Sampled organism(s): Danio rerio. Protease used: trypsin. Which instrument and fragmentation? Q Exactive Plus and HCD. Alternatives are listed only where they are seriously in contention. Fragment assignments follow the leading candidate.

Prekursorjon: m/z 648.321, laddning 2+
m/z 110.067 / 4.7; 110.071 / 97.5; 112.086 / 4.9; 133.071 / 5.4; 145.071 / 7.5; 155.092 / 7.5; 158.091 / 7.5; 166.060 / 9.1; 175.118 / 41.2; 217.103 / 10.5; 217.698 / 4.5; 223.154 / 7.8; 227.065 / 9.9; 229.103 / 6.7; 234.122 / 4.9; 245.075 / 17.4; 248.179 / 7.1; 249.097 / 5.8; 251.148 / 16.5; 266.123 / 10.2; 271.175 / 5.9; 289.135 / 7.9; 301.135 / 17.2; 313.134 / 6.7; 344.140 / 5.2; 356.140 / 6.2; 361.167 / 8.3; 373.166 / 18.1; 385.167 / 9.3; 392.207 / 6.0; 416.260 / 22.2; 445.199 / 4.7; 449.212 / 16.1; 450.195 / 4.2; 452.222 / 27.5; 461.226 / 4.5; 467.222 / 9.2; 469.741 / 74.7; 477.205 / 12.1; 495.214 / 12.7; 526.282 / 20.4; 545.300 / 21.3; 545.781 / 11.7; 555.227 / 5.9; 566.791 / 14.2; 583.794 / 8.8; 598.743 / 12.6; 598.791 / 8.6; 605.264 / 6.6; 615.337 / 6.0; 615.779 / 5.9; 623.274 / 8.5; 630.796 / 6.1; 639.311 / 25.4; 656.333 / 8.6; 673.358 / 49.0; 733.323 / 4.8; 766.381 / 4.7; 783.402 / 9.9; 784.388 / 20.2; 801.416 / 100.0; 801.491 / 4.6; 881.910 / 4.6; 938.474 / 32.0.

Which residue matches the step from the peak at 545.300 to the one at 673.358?
Gap: 128.058 | Match: glutamine (Q) | Residue mass: 128.059

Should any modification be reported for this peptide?
Nope.

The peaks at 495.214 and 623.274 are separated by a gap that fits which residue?
Observed difference: 128.060. Matching residue: glutamine (Q). Residue mass: 128.059.

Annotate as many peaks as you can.
175.118 (y(1) +R) | 416.260 (y(4) +GAL) | 545.300 (y(5) +E) | 673.358 (y(6) +Q) | 801.416 (y(7) +Q) | 938.474 (y(8) +H) | 469.741 (y(8)^2) | 526.282 (y(9)^2 +I) | 583.794 (y(10)^2 +D) | 245.075 (b(2) +ED) | 495.214 (b(4) +IH) | 623.274 (b(5) +Q) | 158.091 (y(1)-NH3) | 271.175 (y(2)-NH3) | 656.333 (y(6)-NH3) | 783.402 (y(7)-H2O) | 784.388 (y(7)-NH3) | 392.207 (y(7)-H2O^2) | 461.226 (y(8)-NH3^2) | 227.065 (b(2)-H2O) | 477.205 (b(4)-H2O) | 605.264 (b(5)-H2O) | 733.323 (b(6)-H2O) | 467.222 (a(4)) | 639.311 (prec-H2O^2) | 223.154 (int. IH-CO) | 251.148 (int. IH) | 266.123 (int. HQ) | 110.071 (immonium H) | 112.086 (immonium R-NH3)

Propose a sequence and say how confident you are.
EDIHQQEGALR [very high, 99%]

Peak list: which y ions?
y1, y4, y5, y6, y7, y8, y9 and y10.